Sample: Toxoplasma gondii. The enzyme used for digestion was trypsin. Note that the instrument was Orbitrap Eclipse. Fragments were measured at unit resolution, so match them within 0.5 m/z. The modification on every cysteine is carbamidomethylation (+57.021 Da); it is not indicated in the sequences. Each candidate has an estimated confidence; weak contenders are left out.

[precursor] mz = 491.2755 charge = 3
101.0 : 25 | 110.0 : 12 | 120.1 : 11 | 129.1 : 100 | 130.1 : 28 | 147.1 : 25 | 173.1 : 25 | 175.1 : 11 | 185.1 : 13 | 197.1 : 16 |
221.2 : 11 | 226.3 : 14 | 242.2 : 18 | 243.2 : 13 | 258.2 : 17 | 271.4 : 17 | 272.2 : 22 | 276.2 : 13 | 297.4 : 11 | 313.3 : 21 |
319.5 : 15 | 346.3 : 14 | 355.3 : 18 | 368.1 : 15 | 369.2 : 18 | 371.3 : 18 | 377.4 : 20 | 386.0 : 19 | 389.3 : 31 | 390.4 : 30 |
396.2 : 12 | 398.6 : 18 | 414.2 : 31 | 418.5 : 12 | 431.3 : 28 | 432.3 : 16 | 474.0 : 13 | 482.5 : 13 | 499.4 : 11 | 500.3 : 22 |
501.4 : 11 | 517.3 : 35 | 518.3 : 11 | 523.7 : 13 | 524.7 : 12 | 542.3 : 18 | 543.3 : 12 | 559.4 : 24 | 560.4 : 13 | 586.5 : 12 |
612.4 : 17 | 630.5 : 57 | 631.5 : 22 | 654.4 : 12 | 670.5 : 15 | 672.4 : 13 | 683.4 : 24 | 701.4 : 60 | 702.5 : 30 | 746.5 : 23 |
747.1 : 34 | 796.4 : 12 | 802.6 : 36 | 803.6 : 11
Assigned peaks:
147.1: y1
276.2: y2
389.3: y3
517.3: y4
630.5: y5
701.4: y6
802.6: y7
672.4: y12^2+
242.2: b2
414.2: b4
670.5: b6
129.1: y1-H2O
258.2: y2-H2O
371.3: y3-H2O
500.3: y4-NH3
612.4: y5-H2O
396.2: b4-H2O
542.3: b5 or b10^2+
518.3: y4 iso1
631.5: y5 iso1
702.5: y6 iso1
803.6: y7 iso1
First choice: KIGDQQTALQLEK (prob. 0.99)
Elemental formula: C63H110N18O22
Calculated mass: 1470.8042 Da
Precursor error: +0.3 ppm
Backbone bonds with an ion: 10 of 12
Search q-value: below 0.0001
Species: Toxoplasma gondii